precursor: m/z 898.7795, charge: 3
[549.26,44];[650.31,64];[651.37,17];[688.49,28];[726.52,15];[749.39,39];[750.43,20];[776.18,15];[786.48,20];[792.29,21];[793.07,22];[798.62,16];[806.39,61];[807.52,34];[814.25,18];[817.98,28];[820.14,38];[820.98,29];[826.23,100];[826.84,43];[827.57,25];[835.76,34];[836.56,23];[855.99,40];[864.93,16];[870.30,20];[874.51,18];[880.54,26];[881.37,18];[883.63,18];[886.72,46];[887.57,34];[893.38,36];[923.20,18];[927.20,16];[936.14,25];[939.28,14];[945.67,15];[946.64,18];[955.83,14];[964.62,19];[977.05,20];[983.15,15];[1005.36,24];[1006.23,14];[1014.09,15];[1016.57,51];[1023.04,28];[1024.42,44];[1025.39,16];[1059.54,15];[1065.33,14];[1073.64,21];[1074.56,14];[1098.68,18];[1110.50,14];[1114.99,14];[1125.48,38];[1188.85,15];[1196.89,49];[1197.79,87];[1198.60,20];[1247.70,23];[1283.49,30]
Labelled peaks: 549.26 (y4); 650.31 (y5); 749.39 (y6); 806.39 (y7); 893.38 (y8); 1024.42 (y9); 1125.48 (y10); 1016.57 (y19^2); 1196.89 (y22^2); 1247.70 (y23^2); 835.76 (b16^2); 1023.04 (b20^2); 1073.64 (b21^2); 964.62 (b19-18^2); 1014.09 (b20-18^2); 651.37 (y5+i); 750.43 (y6+i); 807.52 (y7+i); 1025.39 (y9+i)
Peptide call: LSTPTYGDLNHLVSATMSGVTTC[+57.0215]LR, very high
Mods: carbamidomethylation on C23
Elemental formula: C114H188N32O39S2
Precursor mass error: +0.5 ppm
Intensity explained: 37%
Cleavages seen: 10 of 24
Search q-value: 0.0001
Protein: Tubulin beta chain (CGI_10010163, K1PN21)
Location: 217-241
Observed mass: 2693.317 Da

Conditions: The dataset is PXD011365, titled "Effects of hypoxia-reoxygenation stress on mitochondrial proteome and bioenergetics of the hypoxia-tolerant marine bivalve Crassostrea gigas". The material is from Magallana gigas. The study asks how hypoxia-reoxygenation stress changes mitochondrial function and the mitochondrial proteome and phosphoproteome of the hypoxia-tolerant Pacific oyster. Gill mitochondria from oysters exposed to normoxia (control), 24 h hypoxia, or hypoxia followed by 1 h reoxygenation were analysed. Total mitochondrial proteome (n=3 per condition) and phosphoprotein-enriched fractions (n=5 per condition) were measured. Sample details: material: gill mitochondria; extract: phosphoprotein-enriched mitochondrial proteins. The protein sample was treated with trypsin for digestion. The fragment scans are low resolution (about ±0.5 m/z).